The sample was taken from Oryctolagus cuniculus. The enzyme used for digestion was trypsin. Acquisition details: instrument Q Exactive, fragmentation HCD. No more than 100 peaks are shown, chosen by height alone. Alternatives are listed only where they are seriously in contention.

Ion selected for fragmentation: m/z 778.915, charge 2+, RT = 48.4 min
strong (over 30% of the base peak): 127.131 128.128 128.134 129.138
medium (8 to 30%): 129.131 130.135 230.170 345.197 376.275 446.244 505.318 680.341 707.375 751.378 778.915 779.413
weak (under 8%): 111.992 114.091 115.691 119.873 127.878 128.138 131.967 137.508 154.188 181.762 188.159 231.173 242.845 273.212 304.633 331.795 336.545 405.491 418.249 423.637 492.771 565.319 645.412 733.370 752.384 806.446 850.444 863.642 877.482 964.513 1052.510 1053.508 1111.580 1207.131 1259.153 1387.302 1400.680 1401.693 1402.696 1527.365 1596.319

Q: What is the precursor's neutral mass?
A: 1555.815 Da, found by subtracting 1.00728 from the m/z and multiplying the difference by 2.

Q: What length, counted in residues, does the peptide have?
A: Peptide length = 10 residues.

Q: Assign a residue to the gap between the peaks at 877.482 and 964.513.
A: It works out to 87.031, which fits serine (S) (residue mass 87.032).

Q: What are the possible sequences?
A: [+229.1629]-DTFSAVSDEK[+229.1629], probability 99%

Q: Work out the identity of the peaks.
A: 128.13 reporter ion, 127.13 reporter ion, 128.13 reporter ion, 129.14 reporter ion, 230.17 intact tag, 129.13 reporter ion, 130.14 reporter ion, 505.32 y2, 778.92 precursor++, 345.20 b1, 707.38 y4, 779.41 precursor++ isotope, 751.38 b5, 680.34 b4, 376.28 y1, 446.24 b2, 877.48 y6, 418.25 a2, 850.44 b6, 1052.51 b8, 964.51 y7, 565.32 a3, 806.45 y5, 733.37 b5-H2O, 752.38 b5 isotope, 1053.51 b8 isotope, 231.17 intact tag isotope, 1111.58 y8, 128.14 reporter ion

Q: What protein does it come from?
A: Microtubule associated protein 1B (MAP1B, A0A5F9DI35), residues 1130 to 1139.